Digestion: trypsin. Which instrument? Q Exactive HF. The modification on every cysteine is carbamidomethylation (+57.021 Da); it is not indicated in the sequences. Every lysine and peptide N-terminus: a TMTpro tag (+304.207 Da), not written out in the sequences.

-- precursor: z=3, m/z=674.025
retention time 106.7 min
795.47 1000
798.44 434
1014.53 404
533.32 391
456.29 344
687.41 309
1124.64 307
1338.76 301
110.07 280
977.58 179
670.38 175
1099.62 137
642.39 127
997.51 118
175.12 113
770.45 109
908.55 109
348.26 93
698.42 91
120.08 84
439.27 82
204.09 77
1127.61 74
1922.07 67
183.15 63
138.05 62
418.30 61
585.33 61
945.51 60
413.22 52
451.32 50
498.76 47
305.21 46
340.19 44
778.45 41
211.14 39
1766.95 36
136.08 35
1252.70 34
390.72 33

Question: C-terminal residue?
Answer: Arginine, written R.

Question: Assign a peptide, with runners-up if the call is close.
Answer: LDHQFS(ph)LPLEPALR
P(correct): 0.99

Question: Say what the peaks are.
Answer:
| m/z | ion |
|---|---|
| 110.07 | H immonium |
| 120.08 | F immonium |
| 175.12 | y1 |
| 183.15 | int. LP-CO |
| 211.14 | int. LP |
| 305.21 | intact tag |
| 340.19 | int. PLE |
| 390.72 | b4-H2O(2+) |
| 418.30 | b1 |
| 439.27 | y4-NH3 |
| 456.29 | y4 |
| 533.32 | b2 |
| 585.33 | y5 |
| 642.39 | a3 |
| 670.38 | b3 |
| 698.42 | y6 |
| 770.45 | a4 |
| 778.45 | y7-NH3 |
| 795.47 | y7 |
| 798.44 | b4 |
| 908.55 | y8 |
| 945.51 | b5 |
| 977.58 | y9-H3PO4 |
| 1014.53 | b6-H3PO4 |
| 1124.64 | y10-H3PO4 |
| 1127.61 | b7-H3PO4 |
| 1252.70 | y11-H3PO4 |

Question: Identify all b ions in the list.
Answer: b1, b2, b3, b4 and b5.

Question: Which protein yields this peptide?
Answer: Histone deacetylase 4 (Hdac4, Q99P99), residues 53 to 66.

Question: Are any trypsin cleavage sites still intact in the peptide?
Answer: None.

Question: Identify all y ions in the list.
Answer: y1, y4, y5, y6, y7 and y8.